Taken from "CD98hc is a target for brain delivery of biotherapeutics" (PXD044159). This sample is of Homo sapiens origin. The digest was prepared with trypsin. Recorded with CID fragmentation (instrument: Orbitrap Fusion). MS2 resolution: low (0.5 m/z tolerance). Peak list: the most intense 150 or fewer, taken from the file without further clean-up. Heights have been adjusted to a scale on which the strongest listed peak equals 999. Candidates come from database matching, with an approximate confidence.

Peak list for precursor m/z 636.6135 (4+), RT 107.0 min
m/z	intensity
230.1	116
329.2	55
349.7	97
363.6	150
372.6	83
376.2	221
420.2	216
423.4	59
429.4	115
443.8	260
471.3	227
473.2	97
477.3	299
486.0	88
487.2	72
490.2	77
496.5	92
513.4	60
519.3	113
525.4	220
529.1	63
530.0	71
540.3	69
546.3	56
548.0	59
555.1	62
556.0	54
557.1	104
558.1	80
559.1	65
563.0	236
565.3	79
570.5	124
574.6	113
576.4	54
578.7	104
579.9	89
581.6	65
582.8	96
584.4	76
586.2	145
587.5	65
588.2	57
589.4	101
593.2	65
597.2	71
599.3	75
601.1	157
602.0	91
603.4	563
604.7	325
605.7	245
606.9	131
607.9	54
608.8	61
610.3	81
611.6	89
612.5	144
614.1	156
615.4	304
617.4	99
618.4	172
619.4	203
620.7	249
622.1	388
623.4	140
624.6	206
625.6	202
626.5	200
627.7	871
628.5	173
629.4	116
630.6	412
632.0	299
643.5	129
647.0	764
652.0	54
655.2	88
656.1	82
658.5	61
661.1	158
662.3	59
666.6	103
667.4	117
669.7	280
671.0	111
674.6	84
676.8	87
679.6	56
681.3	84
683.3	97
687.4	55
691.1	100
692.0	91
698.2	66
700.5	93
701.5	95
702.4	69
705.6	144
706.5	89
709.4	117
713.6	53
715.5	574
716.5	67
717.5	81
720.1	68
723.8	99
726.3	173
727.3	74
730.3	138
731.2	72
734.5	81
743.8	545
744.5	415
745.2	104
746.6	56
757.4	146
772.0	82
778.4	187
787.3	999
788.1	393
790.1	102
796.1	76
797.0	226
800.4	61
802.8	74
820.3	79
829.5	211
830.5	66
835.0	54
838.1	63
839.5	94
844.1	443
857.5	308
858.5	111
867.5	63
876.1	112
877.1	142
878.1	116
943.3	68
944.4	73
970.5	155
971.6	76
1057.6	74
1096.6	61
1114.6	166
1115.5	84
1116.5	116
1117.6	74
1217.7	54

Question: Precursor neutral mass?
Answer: 2542.425 Da, the result of (m/z minus 1.00728) times 4.

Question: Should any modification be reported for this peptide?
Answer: Yes. On the peptide: a TMT 6/10/11-plex tag on the N-terminus and a TMT 6/10/11-plex tag on K21.

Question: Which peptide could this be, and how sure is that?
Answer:
1. [TMT6plex]-SIGVGTLLSGHSGFDRPSAVK[TMT6plex] (0.99)

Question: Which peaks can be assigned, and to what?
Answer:
376.2	y(1)
546.3	y(3)
730.3	y(5)
603.4	y(9)^2
647.0	y(10)^2
715.5	y(11)^2
743.8	y(12)^2
787.3	y(13)^2
844.1	y(14)^2
487.2	b(3)
586.2	b(4)
643.5	b(5)
857.5	b(7)
970.5	b(8)
1114.6	b(10)
772.0	b(14)^2
839.5	b(7)-H2O
615.4	y(4)-H2O or a(5)
829.5	b(15)^2 or a(7)
731.2	y(5)+i
858.5	b(7)+i
971.6	b(8)+i
1115.5	b(10)+i

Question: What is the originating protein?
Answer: KN motif and ankyrin repeat domain-containing protein 1 (KANK1, Q14678), residues 735 to 755.

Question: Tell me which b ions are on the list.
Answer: b3, b4, b5, b7, b8, b10 and b14.

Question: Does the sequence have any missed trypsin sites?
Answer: Zero missed sites.

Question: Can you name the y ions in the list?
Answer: y1, y3, y5, y9, y10, y11, y12, y13 and y14.